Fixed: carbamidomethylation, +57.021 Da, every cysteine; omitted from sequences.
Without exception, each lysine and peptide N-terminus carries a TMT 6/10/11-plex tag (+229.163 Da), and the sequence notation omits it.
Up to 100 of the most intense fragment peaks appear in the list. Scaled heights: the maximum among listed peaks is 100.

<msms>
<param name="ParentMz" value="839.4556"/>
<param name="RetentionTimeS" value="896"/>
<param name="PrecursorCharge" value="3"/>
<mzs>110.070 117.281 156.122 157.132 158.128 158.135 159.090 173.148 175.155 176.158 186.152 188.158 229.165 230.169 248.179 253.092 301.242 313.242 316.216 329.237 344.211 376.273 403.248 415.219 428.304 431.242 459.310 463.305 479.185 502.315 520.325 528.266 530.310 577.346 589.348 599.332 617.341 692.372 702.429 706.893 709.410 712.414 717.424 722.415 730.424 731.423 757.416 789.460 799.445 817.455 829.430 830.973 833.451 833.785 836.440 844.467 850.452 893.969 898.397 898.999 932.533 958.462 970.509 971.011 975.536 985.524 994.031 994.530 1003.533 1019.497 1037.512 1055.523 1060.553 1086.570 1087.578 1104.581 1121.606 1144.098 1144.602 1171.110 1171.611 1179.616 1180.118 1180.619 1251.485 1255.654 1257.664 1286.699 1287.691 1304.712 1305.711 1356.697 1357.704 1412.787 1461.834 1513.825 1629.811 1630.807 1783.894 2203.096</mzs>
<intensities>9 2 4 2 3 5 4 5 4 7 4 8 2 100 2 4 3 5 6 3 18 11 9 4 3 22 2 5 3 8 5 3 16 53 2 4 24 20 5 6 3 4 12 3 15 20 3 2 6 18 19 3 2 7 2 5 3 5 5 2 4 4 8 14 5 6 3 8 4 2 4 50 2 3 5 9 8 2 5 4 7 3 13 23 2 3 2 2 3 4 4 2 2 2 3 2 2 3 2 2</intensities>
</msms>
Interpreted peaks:
110.07: Imm-H
159.09: Imm-W
230.17: whole tag
253.09: internal HD
316.22: a1
344.21: b1
376.27: y1
403.25: a2
415.22: y6++
431.24: b2
459.31: internal TK
463.31: y2
479.19: internal PEHD
502.32: a3
520.33: y3
528.27: y8++
530.31: b3
577.35: y4
589.35: a4
599.33: b4-H2O
617.34: b4
692.37: y5
702.43: a5
706.89: y9++
712.41: b5-H2O
722.42: b9-H2O++
730.42: b5
731.42: b9++
757.42: y10++
789.46: a6
799.45: b6-H2O
817.46: b6
829.43: y6
833.45: p-H2O+++
833.79: p-NH3+++
844.47: b11++
850.45: y11++
893.97: y12++
970.51: b13++
971.01: b13++ M+1
975.54: a7
985.52: b7-H2O
994.03: y14++
1003.53: b7
1037.51: y8-H2O
1055.52: y8
1086.57: b8-H2O
1104.58: b8
1412.79: y9
1461.83: b9
1513.83: y10
First choice: NSVSLSWTKPEHDGGSK (99%)
Modifications: only the fixed ones
Monoisotopic mass: 2515.3639 Da
Precursor mass error: -7.5 ppm
Matched intensity: 73%
Backbone bonds with an ion: 15 of 16
Order taken from the database: P10-E11

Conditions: Digestion: trypsin. How were the ions fragmented? By HCD.